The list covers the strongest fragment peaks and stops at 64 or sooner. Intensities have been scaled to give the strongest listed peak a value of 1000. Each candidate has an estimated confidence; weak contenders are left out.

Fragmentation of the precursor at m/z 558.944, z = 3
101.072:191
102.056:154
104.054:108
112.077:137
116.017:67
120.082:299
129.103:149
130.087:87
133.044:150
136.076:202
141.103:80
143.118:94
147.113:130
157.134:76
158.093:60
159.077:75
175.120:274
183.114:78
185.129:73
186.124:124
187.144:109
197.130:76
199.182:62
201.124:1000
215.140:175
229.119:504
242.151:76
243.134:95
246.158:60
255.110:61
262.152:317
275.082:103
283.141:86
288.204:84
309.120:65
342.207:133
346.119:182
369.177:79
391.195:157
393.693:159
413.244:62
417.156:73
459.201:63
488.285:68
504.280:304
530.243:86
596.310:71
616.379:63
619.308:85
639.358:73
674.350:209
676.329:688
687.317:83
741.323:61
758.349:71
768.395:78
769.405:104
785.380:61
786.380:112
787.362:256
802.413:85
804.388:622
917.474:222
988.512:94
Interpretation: DLLANC(cam)AIQGDLESR (very strong, 99%)
Modifications: carbamidomethylation on C6
Backbone bonds with an ion: 12 of 14
Source protein: Acyl-coenzyme A thioesterase 11 (ACOT11, Q8WXI4)
Residues: 193-207
Precursor neutral mass: 1673.810 Da
Fragment annotation: 101.072 imm Q, 102.056 imm E, 133.044 imm C(cam), 157.134 internal-LA-CO, 158.093 y1-NH3, 175.120 y1, 185.129 internal-LA, 201.124 a2, 215.140 internal-LE-CO, 229.119 b2, 242.151 internal-IQ, 243.134 internal-LE, 262.152 y2, 275.082 internal-NC(cam), 342.207 b3, 346.119 internal-ANC(cam), 391.195 y3, 393.693 y7-H2O++, 413.244 b4, 417.156 internal-ANC(cam)A, 459.201 internal-LANC(cam), 504.280 y4, 619.308 y5, 676.329 y6, 687.317 b6, 741.323 b7-NH3, 758.349 b7, 786.380 y7-H2O, 787.362 y7-NH3, 804.388 y7, 917.474 y8, 988.512 y9

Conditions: The specimen is from Homo sapiens. Experimental condition: material: colorectal tissue, microdissected cells (FFPE); clinical group: adenoma. The proteins underwent trypsin digestion. Which fragmentation method? HCD.